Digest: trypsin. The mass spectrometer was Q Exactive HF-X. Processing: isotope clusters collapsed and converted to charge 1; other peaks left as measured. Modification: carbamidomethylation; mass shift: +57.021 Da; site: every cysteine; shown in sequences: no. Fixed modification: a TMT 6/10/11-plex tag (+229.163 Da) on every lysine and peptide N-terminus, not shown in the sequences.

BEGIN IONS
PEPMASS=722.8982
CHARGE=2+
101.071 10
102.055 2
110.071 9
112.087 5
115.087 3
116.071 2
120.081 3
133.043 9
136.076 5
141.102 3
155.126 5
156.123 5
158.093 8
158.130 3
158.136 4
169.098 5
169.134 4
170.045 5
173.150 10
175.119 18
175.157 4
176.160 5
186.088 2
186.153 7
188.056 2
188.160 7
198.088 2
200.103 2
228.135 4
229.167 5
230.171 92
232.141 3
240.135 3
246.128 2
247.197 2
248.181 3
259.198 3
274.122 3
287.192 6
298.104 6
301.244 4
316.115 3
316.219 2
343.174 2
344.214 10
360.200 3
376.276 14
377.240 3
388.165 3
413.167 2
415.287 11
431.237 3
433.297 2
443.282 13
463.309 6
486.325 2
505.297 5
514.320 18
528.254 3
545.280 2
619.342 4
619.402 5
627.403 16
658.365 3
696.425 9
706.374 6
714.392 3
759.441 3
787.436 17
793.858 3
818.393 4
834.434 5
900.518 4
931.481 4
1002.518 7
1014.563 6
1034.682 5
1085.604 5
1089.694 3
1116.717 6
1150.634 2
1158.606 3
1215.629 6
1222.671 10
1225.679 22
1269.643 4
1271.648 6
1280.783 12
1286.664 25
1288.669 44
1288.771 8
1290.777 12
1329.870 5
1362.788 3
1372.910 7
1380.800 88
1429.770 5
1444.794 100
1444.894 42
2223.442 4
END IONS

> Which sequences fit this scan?
GGVALCLNAQGR, secure, 99%

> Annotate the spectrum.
{"101.07": "imm. Q", "112.09": "imm. R-NH3", "133.04": "imm. C(cam)", "158.09": "y1-NH3", "175.12": "y1", "230.17": "intact tag", "232.14": "y2", "259.20": "a1", "287.19": "b1", "316.22": "a2", "343.17": "y3-NH3", "344.21": "b2", "360.20": "y3", "415.29": "a3", "431.24": "y4", "443.28": "b3", "486.33": "a4", "514.32": "b4", "528.25": "y5-NH3", "545.28": "y5", "627.40": "b5", "658.37": "y6", "714.39": "precursor-NH3++", "759.44": "a6", "787.44": "b6", "818.39": "y7", "900.52": "b7", "931.48": "y8", "1002.52": "y9", "1014.56": "b8", "1085.60": "b9", "1158.61": "y11", "1444.79": "precursor"}

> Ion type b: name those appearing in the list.
b1, b2, b3, b4, b5, b6, b7, b8 and b9.

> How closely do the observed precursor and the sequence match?
We calculate m/z 722.8982, so the error is -0.1 ppm.

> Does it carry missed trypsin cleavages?
None were missed.